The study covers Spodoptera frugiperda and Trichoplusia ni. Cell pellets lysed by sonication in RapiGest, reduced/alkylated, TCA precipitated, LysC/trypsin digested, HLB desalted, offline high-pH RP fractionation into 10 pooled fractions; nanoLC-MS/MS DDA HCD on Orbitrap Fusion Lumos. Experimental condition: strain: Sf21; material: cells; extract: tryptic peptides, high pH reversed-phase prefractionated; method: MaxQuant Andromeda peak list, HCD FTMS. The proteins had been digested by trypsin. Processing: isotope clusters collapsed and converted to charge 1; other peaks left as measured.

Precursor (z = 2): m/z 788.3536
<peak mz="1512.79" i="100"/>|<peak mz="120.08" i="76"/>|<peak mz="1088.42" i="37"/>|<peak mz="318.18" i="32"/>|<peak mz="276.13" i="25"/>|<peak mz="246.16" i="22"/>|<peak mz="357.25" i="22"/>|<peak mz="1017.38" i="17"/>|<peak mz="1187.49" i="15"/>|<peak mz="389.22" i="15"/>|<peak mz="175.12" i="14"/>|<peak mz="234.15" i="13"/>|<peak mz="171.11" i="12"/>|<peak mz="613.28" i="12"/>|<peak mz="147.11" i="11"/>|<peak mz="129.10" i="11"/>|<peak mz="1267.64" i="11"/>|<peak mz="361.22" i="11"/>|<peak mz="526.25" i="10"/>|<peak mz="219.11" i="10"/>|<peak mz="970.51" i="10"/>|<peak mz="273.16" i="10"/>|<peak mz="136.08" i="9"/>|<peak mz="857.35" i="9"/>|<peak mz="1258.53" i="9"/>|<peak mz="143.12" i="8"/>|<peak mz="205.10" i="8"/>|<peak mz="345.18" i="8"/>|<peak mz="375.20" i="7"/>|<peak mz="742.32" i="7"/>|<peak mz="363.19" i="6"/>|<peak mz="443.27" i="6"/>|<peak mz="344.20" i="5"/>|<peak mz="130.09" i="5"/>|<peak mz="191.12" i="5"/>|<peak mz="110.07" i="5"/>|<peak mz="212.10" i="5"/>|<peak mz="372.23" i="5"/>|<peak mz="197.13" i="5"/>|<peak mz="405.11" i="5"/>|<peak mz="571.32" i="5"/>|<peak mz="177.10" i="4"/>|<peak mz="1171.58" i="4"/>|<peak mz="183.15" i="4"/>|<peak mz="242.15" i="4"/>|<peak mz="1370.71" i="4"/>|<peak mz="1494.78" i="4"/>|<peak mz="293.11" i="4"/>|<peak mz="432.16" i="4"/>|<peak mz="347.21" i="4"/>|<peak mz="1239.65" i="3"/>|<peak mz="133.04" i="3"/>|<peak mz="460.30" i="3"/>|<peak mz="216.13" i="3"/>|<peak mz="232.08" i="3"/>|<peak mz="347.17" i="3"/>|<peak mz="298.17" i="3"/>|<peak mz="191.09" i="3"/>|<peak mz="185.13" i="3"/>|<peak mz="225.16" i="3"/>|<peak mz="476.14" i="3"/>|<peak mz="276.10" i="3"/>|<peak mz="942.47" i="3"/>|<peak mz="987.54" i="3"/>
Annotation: 120.08 [Imm-F], 1088.42 [y9], 318.18 [b3], 276.13 [int. GFA], 1017.38 [y8], 1187.49 [y10], 389.22 [b4], 234.15 [y2], 171.11 [b2], 613.28 [y5], 147.11 [y1], 129.10 [y1-H2O], 361.22 [a4], 526.25 [y4], 219.11 [int. FA], 136.08 [Imm-Y], 857.35 [y7], 1258.53 [y11], 143.12 [a2], 205.10 [int. GF], 345.18 [y3-H2O], 375.20 [int. GFAV], 742.32 [y6], 363.19 [y3], 130.09 [y1-NH3], 191.12 [int. FA-CO], 405.11 [int. C(cam)DE], 177.10 [int. GF-CO], 242.15 [int. AVA], 293.11 [int. YE], 133.04 [Imm-C(cam)], 216.13 [y2-H2O], 232.08 [int. AC(cam)], 476.14 [int. AC(cam)DE]
ID: LGFAVAC(cam)DESYESK
Estimated confidence: 0.99
Monoisotopic mass: 1574.6923 Da; Precursor mass error: +0.2 ppm; Intensity explained: 60%; Backbone bonds with an ion: 12 of 13; From protein: Probable ATP-dependent RNA helicase spindle-E (LOC118275626, A0A9R0DEC3); Taxon: Spodoptera frugiperda; Observed mass: 1574.693 Da; Order not fixed by the main ion series: L1-G2